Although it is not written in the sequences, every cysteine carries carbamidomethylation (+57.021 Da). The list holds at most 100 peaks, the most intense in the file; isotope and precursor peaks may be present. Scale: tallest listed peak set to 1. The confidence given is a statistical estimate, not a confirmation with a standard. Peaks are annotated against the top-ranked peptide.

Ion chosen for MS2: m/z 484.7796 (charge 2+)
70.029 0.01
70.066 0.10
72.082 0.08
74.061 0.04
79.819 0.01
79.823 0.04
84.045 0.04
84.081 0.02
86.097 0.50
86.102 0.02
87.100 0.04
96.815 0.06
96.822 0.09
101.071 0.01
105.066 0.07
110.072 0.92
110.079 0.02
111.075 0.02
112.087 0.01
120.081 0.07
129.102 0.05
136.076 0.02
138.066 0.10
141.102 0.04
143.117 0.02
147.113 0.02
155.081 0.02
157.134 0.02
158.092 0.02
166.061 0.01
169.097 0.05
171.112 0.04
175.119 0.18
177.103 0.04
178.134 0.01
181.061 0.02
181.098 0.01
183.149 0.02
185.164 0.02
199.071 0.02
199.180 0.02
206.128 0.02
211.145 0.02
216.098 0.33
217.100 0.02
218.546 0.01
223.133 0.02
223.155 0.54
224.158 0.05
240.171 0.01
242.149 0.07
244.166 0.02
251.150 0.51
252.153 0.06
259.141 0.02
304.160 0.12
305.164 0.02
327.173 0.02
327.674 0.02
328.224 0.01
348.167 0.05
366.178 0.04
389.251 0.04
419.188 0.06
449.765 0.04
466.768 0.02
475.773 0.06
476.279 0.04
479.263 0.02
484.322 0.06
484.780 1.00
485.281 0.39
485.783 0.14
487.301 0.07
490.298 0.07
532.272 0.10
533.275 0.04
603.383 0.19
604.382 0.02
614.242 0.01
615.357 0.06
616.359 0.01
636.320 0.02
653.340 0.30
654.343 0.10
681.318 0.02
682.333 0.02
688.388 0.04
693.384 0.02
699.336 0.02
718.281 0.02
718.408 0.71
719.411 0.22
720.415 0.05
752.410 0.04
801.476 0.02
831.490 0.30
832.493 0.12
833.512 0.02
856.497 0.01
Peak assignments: T immonium 74.06 | L/I immonium 86.10 | L/I immonium M+1 87.10 | H immonium 110.07 | H immonium M+1 111.08 | R-NH3 immonium 112.09 | y1-NH3 158.09 | y1 175.12 | a2 223.16 | a2 M+1 224.16 | b2 251.15 | b2 M+1 252.15 | y2-NH3 259.14 | internal LTL 328.22 | b3-H2O 348.17 | b3 366.18 | y3 389.25 | precursor-H2O++ 475.77 | precursor-H2O++ M+1 476.28 | b4 479.26 | precursor++ 484.78 | precursor++ M+1 485.28 | precursor++ M+2 485.78 | y4 490.30 | y5 603.38 | y5 M+1 604.38 | y6 718.41 | y6 M+1 719.41 | y6 M+2 720.42 | y7 831.49 | y7 M+1 832.49
Rank 1: HLDLTLTR
Conf.: near certain
Mods: none; Molecular formula: C42H73N13O13; Calculated monoisotopic mass: 967.5451 Da; Error: -0.4 ppm; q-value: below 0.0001

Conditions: Conditions of this sample: organism: Synechococcus; treatment: cyanophage infection. Cleaved with trypsin. Acquisition: HCD on Q Exactive.